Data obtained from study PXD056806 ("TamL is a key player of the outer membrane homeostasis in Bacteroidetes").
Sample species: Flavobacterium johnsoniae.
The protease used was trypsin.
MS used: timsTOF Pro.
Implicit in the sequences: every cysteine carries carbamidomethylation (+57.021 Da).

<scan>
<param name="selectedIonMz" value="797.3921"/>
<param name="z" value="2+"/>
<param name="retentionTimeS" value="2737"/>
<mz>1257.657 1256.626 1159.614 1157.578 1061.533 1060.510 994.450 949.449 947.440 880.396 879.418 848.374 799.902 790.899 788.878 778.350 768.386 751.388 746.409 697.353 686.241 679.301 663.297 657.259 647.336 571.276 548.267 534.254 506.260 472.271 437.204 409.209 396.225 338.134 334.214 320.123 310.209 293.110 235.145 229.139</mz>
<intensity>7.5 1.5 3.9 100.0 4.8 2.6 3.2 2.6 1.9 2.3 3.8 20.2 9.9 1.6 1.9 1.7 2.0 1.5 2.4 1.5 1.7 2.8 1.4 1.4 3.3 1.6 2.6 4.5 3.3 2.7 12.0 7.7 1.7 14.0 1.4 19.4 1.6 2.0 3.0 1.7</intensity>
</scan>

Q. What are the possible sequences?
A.
* SSYVPLVANDSAENK (99%)

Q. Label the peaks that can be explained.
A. [(548.267, "y5"), (663.297, "y6 +D"), (848.374, "y8 +AN"), (947.440, "y9 +V"), (1157.578, "y11 +PL"), (338.134, "b3 +SSY"), (437.204, "b4 +V"), (534.254, "b5 +P"), (647.336, "b6 +L"), (746.409, "b7 +V"), (320.123, "b3-H2O"), (409.209, "a4"), (506.260, "a5"), (788.878, "precursor-NH3^2")]

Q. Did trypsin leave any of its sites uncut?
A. No missed sites.